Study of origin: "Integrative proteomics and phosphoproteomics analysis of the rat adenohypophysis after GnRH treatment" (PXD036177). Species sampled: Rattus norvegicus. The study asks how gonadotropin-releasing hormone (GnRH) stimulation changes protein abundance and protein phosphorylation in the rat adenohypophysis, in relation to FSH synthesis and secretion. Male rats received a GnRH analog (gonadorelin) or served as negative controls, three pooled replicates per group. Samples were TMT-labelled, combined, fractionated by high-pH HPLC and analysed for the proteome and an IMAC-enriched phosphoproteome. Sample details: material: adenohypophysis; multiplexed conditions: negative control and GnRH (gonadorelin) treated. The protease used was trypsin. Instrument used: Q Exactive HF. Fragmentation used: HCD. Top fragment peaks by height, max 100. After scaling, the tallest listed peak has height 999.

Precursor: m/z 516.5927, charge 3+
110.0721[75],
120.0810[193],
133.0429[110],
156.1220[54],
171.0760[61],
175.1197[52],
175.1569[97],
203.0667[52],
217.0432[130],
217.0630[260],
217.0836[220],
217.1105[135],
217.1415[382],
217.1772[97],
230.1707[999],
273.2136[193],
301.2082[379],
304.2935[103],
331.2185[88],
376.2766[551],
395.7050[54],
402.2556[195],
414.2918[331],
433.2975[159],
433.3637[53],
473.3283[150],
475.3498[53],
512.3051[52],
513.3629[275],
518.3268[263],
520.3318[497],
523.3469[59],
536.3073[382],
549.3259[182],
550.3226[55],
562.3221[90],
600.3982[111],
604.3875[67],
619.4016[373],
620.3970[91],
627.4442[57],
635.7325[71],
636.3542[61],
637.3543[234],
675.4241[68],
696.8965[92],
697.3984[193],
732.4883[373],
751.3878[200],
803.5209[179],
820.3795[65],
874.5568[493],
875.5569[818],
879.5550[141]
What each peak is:
120.0810 F immonium
133.0429 C(cam) immonium
230.1707 whole tag
331.2185 b1
376.2766 y1
402.2556 b2
536.3073 y2
549.3259 b3
636.3542 b4
637.3543 y3
751.3878 b5
Interpretation: [TMT6plex]-TAFSDC[Carbamidomethyl]TC[Carbamidomethyl]K[TMT6plex] (very high)
Modifications: a TMT 6/10/11-plex tag on the N-terminus, carbamidomethylation on C6, carbamidomethylation on C8 and a TMT 6/10/11-plex tag on K9
Formula: C59[13C]8H108N14[15N]2O21S2
Theoretical neutral mass: 1546.7525 Da
Mass error: +2.4 ppm
Intensity explained: 30%
Bonds covered: 8 of 8
Taxon: Rattus norvegicus
Observed mass: 1546.756 Da
Residues the ladder does not order: none